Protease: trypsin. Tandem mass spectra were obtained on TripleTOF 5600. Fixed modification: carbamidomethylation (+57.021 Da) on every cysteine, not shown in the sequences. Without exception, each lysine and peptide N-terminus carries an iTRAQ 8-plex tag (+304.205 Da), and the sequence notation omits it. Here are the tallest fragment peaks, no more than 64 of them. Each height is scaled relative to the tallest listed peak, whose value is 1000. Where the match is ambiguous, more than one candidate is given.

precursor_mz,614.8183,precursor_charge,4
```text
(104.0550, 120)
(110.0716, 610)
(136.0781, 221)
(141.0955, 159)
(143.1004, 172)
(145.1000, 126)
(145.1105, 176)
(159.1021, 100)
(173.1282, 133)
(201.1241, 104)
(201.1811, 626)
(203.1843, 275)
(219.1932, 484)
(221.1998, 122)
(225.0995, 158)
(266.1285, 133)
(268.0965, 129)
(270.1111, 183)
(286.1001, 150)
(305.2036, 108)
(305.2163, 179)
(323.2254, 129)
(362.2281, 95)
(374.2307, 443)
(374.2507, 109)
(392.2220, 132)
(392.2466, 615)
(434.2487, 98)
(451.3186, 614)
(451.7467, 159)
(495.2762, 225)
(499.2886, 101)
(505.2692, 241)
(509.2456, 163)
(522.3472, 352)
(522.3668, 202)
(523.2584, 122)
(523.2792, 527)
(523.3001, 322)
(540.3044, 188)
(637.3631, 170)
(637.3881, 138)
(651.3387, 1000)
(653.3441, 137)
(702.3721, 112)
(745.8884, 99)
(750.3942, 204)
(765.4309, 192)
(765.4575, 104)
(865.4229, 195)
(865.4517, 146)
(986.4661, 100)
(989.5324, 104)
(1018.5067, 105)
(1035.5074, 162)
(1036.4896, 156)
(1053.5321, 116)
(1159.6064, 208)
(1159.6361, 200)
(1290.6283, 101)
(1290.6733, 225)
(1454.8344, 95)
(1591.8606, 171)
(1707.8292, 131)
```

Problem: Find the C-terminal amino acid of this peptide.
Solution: Lysine (K)

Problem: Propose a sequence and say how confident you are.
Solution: SMQVDTSIMGLSHQDAK
Probability correct: 99%
Next best: none

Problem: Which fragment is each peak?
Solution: immonium M (104.0550) | immonium H (110.0716) | internal SI-CO (173.1282) | internal SI (201.1241) | internal SH (225.0995) | b1 (392.2466) | y1 (451.3186) | y5(2+) (451.7467) | y6(2+) (495.2762) | b2-H2O (505.2692) | y2 (522.3472) | b2 (523.2792) | y3 (637.3881) | b3 (651.3387) | y10(2+) (702.3721) | y11(2+) (745.8884) | y4 (765.4309) | b5 (865.4517) | y6 (989.5324) | b7-H2O (1035.5074) | b7-NH3 (1036.4896) | b7 (1053.5321) | y8 (1159.6361) | y9 (1290.6733) | y12 (1591.8606)

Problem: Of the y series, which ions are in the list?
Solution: y1, y2, y3, y4, y5, y6, y8, y9, y10, y11 and y12.